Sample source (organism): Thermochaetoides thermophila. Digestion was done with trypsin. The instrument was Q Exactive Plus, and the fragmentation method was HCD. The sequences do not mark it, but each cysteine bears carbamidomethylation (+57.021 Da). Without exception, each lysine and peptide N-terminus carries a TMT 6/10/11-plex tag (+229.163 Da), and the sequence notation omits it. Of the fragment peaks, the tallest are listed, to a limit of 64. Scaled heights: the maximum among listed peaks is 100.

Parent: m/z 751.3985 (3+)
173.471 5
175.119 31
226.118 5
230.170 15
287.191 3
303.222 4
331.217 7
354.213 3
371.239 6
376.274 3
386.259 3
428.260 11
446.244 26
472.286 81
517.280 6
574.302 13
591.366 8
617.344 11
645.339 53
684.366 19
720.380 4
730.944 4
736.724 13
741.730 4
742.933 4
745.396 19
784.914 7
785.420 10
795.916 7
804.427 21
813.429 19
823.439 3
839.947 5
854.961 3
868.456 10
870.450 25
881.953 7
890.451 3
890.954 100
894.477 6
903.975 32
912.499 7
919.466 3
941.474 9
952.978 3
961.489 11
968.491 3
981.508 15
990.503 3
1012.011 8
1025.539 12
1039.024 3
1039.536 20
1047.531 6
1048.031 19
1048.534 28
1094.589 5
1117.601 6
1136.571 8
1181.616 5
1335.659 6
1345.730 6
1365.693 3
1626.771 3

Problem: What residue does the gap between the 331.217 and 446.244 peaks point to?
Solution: The residue mass of aspartate (D) is 115.027, which matches the gap of 115.027.

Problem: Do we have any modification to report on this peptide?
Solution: No, there is none to report.

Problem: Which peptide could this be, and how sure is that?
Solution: TDAGAPAGPSSLSARPDTPVR (confidence 0.99)

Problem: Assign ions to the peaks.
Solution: 175.119: y1 | 371.239: y3 | 472.286: y4 | 684.366: y6 | 720.380: y14++ | 804.427: y16++ | 839.947: y17++ | 868.456: y18++ | 903.975: y19++ | 961.489: y20++ | 331.217: b1 | 446.244: b2 | 517.280: b3 | 574.302: b4 | 645.339: b5 | 813.429: b7 | 870.450: b8 | 784.914: b15++ | 890.954: b17++ | 941.474: b18++ | 1039.536: b20++ | 354.213: y3-NH3 | 823.439: y7-NH3 | 894.477: y8-NH3 | 981.508: y9-NH3 | 1094.589: y10-NH3 | 1181.616: y11-NH3 | 795.916: y16-NH3++ | 952.978: y20-NH3++ | 881.953: b17-H2O++ | 303.222: a1 | 617.344: a5 | 745.396: prec-H2O+++ | 226.118: GAP internal | 428.260: LSAR internal | 230.170: intact tag | 785.420: b15++ M+1

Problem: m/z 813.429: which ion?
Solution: At m/z 813.429: b7, corresponding to the first 7 residues (TDAGAPA), charge 1+.

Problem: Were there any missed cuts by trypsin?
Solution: There are none.